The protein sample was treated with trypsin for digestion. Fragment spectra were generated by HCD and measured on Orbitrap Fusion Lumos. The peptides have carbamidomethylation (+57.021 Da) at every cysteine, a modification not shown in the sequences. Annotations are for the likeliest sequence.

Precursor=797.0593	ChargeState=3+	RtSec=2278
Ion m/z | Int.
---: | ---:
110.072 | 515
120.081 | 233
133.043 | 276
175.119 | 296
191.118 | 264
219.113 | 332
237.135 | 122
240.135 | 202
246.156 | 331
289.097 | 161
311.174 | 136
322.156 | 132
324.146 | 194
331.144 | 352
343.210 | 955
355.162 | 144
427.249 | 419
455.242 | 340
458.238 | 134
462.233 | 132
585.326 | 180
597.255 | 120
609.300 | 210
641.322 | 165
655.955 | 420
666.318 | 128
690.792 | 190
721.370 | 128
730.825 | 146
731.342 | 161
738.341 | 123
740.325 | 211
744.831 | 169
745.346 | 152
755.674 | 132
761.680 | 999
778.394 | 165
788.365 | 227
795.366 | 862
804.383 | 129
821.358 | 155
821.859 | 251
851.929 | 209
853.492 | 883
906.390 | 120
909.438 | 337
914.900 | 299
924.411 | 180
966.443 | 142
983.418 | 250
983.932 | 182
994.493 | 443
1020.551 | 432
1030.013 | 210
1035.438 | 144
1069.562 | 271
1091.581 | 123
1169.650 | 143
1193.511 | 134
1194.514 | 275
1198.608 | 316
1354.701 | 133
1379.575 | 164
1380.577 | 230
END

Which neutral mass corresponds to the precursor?
A neutral mass of 2388.156 Da follows from (m/z − 1.00728) × 3.

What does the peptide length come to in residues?
23 residues.

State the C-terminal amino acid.
Arginine, i.e. R.

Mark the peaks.
175.119 [y1 +R]; 246.156 [y2 +A]; 343.210 [y3 +P]; 458.238 [y4 +D]; 853.492 [y8]; 427.249 [y8++]; 1069.562 [y10 +SQ[+0.9840]]; 1198.608 [y11 +E]; 1354.701 [y13 +GV]; 721.370 [y14++ +S]; 778.394 [y15++ +N]; 851.929 [y16++ +F]; 909.438 [y17++ +D]; 994.493 [y19++ +GL]; 1030.013 [y20++ +A]; 331.144 [b3 +LGC]; 289.097 [int GCA]; 120.081 [F immonium]; 133.043 [C(cam) immonium]

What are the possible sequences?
{"LGCAGLDFNSGVESQ[+0.9840]PGIKDPAR": 0.98}

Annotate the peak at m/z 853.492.
Ion: y8. m/z: 853.492. Corresponds to the last 8 residues (PGIKDPAR), charge 1+.